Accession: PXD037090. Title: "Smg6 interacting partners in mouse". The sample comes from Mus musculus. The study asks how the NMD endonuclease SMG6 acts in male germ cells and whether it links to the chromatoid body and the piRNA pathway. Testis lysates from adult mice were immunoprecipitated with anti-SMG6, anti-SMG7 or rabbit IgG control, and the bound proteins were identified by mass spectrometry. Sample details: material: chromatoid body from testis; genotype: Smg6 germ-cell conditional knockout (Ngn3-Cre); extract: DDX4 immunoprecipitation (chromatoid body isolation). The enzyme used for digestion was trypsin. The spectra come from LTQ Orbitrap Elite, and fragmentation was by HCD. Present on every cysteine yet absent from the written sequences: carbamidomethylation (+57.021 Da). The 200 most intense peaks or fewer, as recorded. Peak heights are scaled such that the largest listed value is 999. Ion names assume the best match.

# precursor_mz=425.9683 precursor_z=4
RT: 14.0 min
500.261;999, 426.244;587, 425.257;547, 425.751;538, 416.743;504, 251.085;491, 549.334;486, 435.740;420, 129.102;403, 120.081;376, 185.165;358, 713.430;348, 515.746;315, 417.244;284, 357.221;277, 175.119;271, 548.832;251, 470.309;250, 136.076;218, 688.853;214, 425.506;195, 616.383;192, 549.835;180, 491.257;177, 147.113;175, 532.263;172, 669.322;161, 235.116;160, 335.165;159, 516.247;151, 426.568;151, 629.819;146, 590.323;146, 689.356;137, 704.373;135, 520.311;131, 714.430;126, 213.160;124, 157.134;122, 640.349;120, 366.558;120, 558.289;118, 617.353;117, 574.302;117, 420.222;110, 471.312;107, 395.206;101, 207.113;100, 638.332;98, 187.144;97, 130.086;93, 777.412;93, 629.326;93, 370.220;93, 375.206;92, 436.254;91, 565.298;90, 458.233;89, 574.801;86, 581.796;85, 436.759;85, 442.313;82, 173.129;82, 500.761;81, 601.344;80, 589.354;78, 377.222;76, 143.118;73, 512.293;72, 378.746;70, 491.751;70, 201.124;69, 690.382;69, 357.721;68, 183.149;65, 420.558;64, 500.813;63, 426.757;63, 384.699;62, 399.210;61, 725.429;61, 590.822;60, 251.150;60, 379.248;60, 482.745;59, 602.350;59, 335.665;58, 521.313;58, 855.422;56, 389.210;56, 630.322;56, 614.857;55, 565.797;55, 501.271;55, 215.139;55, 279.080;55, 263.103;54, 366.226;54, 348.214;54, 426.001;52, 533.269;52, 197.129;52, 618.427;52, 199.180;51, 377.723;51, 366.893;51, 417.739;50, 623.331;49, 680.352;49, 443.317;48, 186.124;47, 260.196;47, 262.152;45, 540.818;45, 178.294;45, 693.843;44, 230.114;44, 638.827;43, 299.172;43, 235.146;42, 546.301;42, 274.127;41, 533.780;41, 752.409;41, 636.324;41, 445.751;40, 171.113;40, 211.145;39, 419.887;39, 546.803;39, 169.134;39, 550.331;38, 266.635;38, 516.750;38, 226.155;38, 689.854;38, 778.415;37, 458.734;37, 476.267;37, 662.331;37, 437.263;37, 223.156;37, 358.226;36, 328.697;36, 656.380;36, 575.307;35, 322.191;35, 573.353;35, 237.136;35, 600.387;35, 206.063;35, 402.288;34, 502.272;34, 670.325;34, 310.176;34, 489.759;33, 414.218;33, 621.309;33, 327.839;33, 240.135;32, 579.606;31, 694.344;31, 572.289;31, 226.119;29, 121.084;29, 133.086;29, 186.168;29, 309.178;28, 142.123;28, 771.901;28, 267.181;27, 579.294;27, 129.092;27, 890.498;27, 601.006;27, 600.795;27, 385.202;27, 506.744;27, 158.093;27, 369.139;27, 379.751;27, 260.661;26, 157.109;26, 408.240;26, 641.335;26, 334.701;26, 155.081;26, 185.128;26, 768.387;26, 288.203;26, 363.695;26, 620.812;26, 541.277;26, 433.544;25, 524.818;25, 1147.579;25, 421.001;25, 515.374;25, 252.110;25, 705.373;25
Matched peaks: 120.081 = imm F; 121.084 = imm F isotope; 136.076 = imm Y; 157.109 = y1-H2O; 158.093 = y1-NH3; 175.119 = y1; 186.124 = b2; 266.635 = y4^2; 267.181 = b3-H2O; 335.165 = y5^2; 335.665 = y5^2 isotope; 384.699 = y6^2; 385.202 = y6^2 isotope; 395.206 = y3; 458.233 = y7^2; 458.734 = y7^2 isotope; 501.271 = b5; 502.272 = b5 isotope; 506.744 = y8-H2O^2; 515.746 = y8^2; 516.247 = y8^2 isotope; 516.750 = y8^2 2nd isotope; 532.263 = y4; 533.269 = y4 isotope; 558.289 = b6; 572.289 = y9^2; 600.795 = y10^2; 669.322 = y5; 670.325 = y5 isotope; 768.387 = y6
Candidate: GKVSEGIDFVHHYGR
Match probability: 0.99
Modified residues: none
Calculated monoisotopic mass: 1699.8431 Da
Bonds covered: 10 of 14
From protein: General transcription and DNA repair factor IIH helicase subunit XPD (Ercc2, O08811)
Observed mass: 1699.844 Da